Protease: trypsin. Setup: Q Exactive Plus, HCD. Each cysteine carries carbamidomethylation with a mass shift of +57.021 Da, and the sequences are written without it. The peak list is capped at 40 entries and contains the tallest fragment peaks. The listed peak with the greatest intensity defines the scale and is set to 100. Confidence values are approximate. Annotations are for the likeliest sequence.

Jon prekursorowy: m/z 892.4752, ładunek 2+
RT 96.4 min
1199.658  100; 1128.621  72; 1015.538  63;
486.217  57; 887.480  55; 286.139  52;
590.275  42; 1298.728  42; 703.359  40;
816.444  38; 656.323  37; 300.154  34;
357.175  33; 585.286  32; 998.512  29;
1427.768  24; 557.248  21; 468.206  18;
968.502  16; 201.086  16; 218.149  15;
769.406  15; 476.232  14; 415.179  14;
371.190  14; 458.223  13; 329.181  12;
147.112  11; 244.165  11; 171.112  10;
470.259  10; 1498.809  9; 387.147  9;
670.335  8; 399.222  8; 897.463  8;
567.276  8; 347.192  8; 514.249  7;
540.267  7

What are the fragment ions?
- 147.112: y1
- 171.112: internal-VA
- 201.086: internal-AE
- 218.149: y2
- 286.139: b3
- 300.154: internal-VAE
- 329.181: y3-18
- 347.192: y3
- 357.175: b4
- 371.190: internal-AEVA
- 399.222: internal-VAEV
- 415.179: internal-DVAE
- 458.223: y4-18
- 468.206: b5-18
- 470.259: internal-LLNE
- 476.232: y4
- 486.217: b5
- 567.276: b6-18
- 585.286: b6
- 590.275: y5
- 656.323: b7
- 703.359: y6
- 769.406: b8
- 816.444: y7
- 887.480: y8
- 897.463: b9
- 968.502: b10
- 998.512: y9-17
- 1015.538: y9
- 1128.621: y10
- 1199.658: y11
- 1298.728: y12
- 1427.768: y13
- 1498.809: y14

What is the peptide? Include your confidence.
ADVAEVAIQALLNEEAK - 99%

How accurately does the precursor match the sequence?
Error in ppm: -0.3 (calculated m/z 892.4754).

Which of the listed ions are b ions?
b3, b4, b5, b6, b7, b8, b9 and b10.